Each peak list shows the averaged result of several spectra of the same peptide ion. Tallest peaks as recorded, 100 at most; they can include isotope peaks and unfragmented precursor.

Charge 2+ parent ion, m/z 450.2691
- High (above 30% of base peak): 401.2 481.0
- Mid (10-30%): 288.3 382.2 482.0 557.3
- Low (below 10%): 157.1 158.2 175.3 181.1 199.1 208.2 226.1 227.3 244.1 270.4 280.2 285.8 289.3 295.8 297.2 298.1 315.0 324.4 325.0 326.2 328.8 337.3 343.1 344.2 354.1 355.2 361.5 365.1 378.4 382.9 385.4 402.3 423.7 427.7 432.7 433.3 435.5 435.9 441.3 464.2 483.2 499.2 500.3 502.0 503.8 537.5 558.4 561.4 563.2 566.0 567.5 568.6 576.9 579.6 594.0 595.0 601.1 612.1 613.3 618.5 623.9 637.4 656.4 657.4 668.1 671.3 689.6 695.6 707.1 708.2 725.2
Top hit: ENVGVLLR
Confidence: very high
Other possibilities: none found
Modified residues: none
Order taken from the database: E1-N2, L7-R8
Peak labels:
244.1	b2
288.3	y2
325.0	b3-18
328.8	y6(2+)
343.1	b3
382.2	b4-18
401.2	y3
402.3	y3 13C
441.3	parent-18(2+)
499.2	b5
500.3	y4
557.3	y5
558.4	y5 13C
656.4	y6
657.4	y6 13C

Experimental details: Taxonomy: Escherichia coli. The fragments were produced by CID. Fragment masses are of low resolution, good to about 0.5 m/z.